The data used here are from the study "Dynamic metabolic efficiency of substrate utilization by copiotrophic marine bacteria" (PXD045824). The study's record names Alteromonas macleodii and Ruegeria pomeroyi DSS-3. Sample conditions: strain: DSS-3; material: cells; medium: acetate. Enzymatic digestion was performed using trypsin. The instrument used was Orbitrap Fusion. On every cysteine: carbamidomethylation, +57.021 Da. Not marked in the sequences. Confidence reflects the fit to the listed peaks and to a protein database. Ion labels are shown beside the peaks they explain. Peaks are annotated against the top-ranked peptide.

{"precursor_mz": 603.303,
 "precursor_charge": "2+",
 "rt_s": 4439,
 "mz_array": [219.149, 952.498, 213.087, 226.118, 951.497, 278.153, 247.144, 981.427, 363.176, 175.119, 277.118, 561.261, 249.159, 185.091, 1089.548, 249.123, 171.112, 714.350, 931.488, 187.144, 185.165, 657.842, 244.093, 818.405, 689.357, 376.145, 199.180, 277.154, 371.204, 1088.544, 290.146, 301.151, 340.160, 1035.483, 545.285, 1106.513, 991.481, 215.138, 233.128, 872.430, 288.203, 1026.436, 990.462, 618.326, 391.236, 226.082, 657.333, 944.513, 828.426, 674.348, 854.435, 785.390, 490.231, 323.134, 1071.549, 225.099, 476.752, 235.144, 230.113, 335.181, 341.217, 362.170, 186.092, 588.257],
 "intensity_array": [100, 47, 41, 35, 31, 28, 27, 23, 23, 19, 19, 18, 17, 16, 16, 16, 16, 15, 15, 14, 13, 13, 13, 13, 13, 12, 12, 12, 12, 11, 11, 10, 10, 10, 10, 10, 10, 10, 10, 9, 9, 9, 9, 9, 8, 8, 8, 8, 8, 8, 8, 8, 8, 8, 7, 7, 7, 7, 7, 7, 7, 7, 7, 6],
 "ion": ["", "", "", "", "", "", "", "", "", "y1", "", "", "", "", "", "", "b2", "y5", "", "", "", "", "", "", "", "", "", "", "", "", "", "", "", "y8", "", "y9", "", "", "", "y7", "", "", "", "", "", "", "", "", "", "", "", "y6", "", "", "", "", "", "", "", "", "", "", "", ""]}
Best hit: VAYSAFYQTR - 0.90
PTMs: none; Molecular formula: C56H80N14O16; Calculated monoisotopic mass: 1204.5877 Da; Bonds covered: 6 of 9; Protein match: Isochorismatase family protein (SPO1471, Q5LTE3); Location: 117-126; Measured neutral mass: 1204.591 Da; Residues whose order the peaks leave open: F6-T9